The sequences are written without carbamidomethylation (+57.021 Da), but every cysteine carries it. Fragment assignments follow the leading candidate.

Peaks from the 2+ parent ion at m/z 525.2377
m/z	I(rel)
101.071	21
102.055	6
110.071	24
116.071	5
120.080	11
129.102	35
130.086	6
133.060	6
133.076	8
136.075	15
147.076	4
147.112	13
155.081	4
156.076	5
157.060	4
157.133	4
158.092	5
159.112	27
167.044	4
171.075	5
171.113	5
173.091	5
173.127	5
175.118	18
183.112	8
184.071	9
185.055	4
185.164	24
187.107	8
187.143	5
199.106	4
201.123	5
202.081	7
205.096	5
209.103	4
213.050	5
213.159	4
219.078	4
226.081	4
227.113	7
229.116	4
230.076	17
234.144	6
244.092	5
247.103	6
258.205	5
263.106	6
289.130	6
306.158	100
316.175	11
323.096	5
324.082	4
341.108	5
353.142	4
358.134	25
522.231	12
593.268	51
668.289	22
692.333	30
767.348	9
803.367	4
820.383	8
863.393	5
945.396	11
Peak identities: 175.118: y1+, 306.158: y2+, 522.231: y4+, 593.268: y5+, 692.333: y6+, 230.076: b2+, 358.134: b3+, 158.092: y1-NH3+, 289.130: y2-NH3+, 803.367: y7-NH3+, 213.050: b2-NH3+, 341.108: b3-NH3+, 202.081: a2+, 155.081: int(AT-H2O), 171.113: int(VA), 173.091: int(AT), 244.092: int(DQ), 101.071: immonium Q
Leading candidate: NDQVATDMR (99%)
Modified residues: none; Formula: C40H68N14O17S; Theoretical neutral mass: 1048.4608 Da; Error: +0.1 ppm; Matched intensity: 46%; Bond coverage: 6 of 8; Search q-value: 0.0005; Protein match: argininosuccinate lyase (DASC09_036550, A0AAV5QP39); Location: 118-126; Measured neutral mass: 1048.461 Da; Stretches of unproven order: N1-D2, T6-D7

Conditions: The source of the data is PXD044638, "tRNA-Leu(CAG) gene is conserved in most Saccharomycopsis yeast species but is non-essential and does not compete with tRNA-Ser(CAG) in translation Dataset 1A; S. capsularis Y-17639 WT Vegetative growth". Derived from Saccharomycopsis capsularis. Experimental condition: strain: NRRL Y-17639; genotype: wild type; material: cells; medium: YPD agar; time: vegetative growth, 3 days. The proteins were cleaved with trypsin. MS used: Q Exactive. Fragments with a clear isotope pattern were recalculated as singly charged ions.